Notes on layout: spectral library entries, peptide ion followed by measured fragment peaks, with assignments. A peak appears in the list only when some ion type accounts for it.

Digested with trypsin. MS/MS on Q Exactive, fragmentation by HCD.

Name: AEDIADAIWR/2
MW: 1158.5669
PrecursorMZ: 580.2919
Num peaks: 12
158.092 292 y1-17
173.091 548 a2
175.119 924 y1
201.087 544 b2
316.113 999 b3
344.170 168 y2-17
429.197 190 b4
545.314 551 y4
660.347 376 y5
731.382 738 y6
844.468 159 y7
959.495 351 y8
Match confidence: high

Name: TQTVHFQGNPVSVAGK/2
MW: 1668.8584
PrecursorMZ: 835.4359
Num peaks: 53
110.071 220 H immonium
129.102 345 y1-18
130.086 151 y1-17
147.113 336 y1
186.123 206 y2-18
187.108 130 y2-17
204.134 818 y2
230.113 644 b2
237.134 69 int. VH
266.149 351 int. PVS-18
275.171 999 y3
284.159 121 int. PVS
285.134 151 int. HF
313.150 427 b3-18
331.160 360 b3
338.183 96 int. TVH
374.240 308 y4
412.218 275 b4-18
413.197 81 b4-17
461.271 524 y5
498.238 90 b9-18^2
498.733 75 b9-17^2
507.243 265 b9^2
539.294 165 a5
549.276 114 b5-18
555.771 112 b10^2
567.290 383 b5
620.825 411 y12^2
639.815 86 b12-18^2
648.820 91 b12^2
657.391 423 y7
686.359 85 a6
696.344 88 b6-18
714.355 243 b6
720.887 152 y14^2
771.433 103 y8
826.426 92 prec-18^2
828.455 274 y9
842.414 175 b7
899.435 93 b8
938.500 70 y10-18
939.483 143 y10-17
956.516 218 y10
985.479 77 a9
996.451 83 b9-17
1013.480 809 b9
1103.584 454 y11
1240.637 388 y12
1278.627 180 b12-18
1279.614 85 b12-17
1296.623 85 b12
1377.681 98 b13-18
1440.745 85 y14
Match confidence: high

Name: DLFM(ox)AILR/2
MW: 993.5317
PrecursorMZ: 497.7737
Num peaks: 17
120.081 609 F immonium
158.092 39 y1-17
175.119 197 y1
201.123 999 a2
229.118 217 b2
271.174 57 y2-17
288.201 104 y2
295.110 72 int. FM(ox)
351.719 150 y6-64^2
376.184 31 b3
383.716 84 y6^2
401.285 92 y3
472.324 446 y4
555.359 344 y5-64
619.359 245 y5
702.427 518 y6-64
766.430 183 y6
Match confidence: high